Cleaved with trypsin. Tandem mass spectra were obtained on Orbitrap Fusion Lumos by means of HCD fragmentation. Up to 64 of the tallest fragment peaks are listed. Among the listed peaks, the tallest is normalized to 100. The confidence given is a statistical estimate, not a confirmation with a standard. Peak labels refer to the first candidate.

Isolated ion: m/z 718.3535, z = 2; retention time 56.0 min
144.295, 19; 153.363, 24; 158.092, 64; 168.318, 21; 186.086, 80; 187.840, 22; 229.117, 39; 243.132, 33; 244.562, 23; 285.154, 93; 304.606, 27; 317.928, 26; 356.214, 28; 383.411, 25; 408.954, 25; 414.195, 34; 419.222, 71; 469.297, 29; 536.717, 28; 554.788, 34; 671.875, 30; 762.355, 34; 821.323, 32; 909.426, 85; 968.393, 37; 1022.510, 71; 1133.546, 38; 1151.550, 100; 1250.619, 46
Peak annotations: 419.222 is y4 | 762.355 is y7 +DEV | 909.426 is y8 +F | 1022.510 is y9 +I | 1151.550 is y10 +E | 1250.619 is y11 +V | 186.086 is b2 +NA | 285.154 is b3 +V | 414.195 is b4 +E | 1133.546 is y10-18 | 158.092 is a2 | 229.117 is int. VE | 243.132 is int. EI
Peptide candidates:
1. NAVEIFDEVNTGK [confident, 99%]
Modifications: none
Chemical formula: C62H98N16O23
Monoisotopic mass: 1434.6991 Da
Precursor error: -4.6 ppm
Backbone bonds with an ion: 6 of 12
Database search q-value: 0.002
Peptide ends: one end was not made by the enzyme
Order not fixed by the main ion series: N1-A2, D7-V9, N10-K13